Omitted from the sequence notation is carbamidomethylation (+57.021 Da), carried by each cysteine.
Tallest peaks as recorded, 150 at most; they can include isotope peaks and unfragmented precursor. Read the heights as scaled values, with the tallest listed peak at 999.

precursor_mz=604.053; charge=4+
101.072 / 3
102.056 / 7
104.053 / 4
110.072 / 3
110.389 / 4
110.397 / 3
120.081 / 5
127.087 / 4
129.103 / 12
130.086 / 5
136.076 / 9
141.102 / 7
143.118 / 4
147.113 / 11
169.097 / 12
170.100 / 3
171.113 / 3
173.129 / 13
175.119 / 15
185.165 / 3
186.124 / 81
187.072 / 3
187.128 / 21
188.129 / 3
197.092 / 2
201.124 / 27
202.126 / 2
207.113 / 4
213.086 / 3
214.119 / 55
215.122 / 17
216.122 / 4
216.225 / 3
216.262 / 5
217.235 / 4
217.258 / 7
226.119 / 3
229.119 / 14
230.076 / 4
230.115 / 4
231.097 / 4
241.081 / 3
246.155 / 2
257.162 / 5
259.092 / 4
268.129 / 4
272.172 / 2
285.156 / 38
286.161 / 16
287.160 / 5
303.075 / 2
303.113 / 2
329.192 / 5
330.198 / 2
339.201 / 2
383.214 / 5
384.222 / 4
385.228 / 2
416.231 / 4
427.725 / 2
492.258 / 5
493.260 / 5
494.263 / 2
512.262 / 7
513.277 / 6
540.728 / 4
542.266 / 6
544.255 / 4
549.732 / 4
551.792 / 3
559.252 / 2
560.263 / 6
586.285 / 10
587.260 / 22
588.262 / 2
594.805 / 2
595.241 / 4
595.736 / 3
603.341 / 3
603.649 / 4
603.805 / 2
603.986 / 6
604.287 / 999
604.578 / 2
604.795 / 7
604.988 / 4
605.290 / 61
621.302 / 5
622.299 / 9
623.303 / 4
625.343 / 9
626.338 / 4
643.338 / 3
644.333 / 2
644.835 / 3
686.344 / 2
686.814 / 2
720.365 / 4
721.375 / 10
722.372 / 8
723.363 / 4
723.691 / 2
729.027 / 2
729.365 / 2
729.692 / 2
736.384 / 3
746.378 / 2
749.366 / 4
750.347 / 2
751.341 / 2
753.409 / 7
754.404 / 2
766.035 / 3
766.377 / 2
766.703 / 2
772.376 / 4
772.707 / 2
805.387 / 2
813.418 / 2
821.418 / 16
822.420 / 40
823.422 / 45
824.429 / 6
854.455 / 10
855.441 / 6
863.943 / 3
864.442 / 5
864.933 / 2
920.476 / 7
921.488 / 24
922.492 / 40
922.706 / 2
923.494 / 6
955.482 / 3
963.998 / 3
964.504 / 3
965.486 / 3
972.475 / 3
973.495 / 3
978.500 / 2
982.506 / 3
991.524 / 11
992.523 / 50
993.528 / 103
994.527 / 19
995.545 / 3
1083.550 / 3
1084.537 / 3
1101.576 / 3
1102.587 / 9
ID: VEEESITKGDLETQTQLEHAR
Assignment confidence: good, 90%
PTMs: none
Calculated mass: 2412.1769 Da
Explained intensity: 8%
Bonds covered: 16 of 20
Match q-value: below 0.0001
Source protein: CAP-Gly domain-containing linker protein 2 (CLIP2, Q9UDT6)
Location: 449-469
Order not fixed by the main ion series: V1-E2, D10-E12
Peak labels: 101.072 -> immonium Q; 102.056 -> immonium E; 110.072 -> immonium H; 175.119 -> y1; 201.124 -> a2; 202.126 -> a2 M+1; 229.119 -> b2; 246.155 -> y2; 383.214 -> y3; 427.725 -> y7(2+); 512.262 -> y4; 625.343 -> y5; 723.363 -> b19(3+); 723.691 -> b19(3+) M+1; 729.027 -> y19(3+); 729.365 -> y19(3+) M+1; 736.384 -> y6-NH3; 749.366 -> y13(2+); 753.409 -> y6; 813.418 -> y14(2+); 854.455 -> y7; 855.441 -> y15-NH3(2+); 863.943 -> y15(2+); 864.442 -> y15(2+) M+1; 920.476 -> y16(2+); 955.482 -> b9-H2O; 963.998 -> y17(2+); 964.504 -> y17(2+) M+1; 965.486 -> y8-NH3; 973.495 -> b9; 982.506 -> y8; 1083.550 -> y9; 1084.537 -> b19(2+)
Likely interfering peptide: NVAVTVEYGPR, 2+, precursor 602.82. Ions: 214.119 -> b2; 272.172 -> y2; 285.156 -> b3; 329.192 -> y3; 384.222 -> b4; 492.258 -> y4; 621.302 -> y5; 720.365 -> y6; 821.418 -> y7; 991.524 -> y9

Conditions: Derived from Homo sapiens. Recorded for this sample: material: brain tissue; clinical group: idiopathic Parkinson's disease. Digestion of the proteins employed trypsin. Acquisition: HCD on Q Exactive HF.